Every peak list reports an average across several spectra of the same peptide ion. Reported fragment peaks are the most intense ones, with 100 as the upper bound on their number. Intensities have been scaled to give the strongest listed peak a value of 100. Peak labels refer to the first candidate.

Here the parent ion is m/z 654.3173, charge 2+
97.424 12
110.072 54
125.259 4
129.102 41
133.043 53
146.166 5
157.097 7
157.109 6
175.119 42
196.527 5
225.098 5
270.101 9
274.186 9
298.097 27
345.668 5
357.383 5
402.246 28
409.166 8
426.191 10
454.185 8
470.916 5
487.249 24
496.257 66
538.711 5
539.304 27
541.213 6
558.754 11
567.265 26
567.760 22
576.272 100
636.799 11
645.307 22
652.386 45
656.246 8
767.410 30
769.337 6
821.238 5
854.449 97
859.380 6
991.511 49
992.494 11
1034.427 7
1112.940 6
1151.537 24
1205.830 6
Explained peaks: 576.272 y9(2+) | 854.449 y7 | 496.257 y8(2+) | 110.072 imm. H | 133.043 imm. C(cam) | 991.511 y8 | 652.386 y5 | 175.119 y1 | 129.102 a2 | 767.410 y6 | 402.246 y3 | 539.304 y4 | 298.097 internal-C(+57.02)H | 567.265 b10(2+) | 487.249 y8-H2O(2+) | 1151.537 y9 | 567.760 y9-NH3(2+) | 645.307 parent-H2O(2+) | 558.754 b10-NH3(2+) | 426.191 a4 | 274.186 y2 | 270.101 internal-C(+57.02)H-CO | 454.185 b4 | 656.246 b6 | 157.097 b2 | 769.337 b7 | 157.109 y1-H2O | 541.213 b5 | 225.098 internal-HS
Best match: GVC(+57.02)HSDLHQVR
How sure: 65%
Next best: GVC(+57.02)HSDIHQVR, probability 35%

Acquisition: Species: Escherichia coli. Tandem mass spectra were obtained by HCD.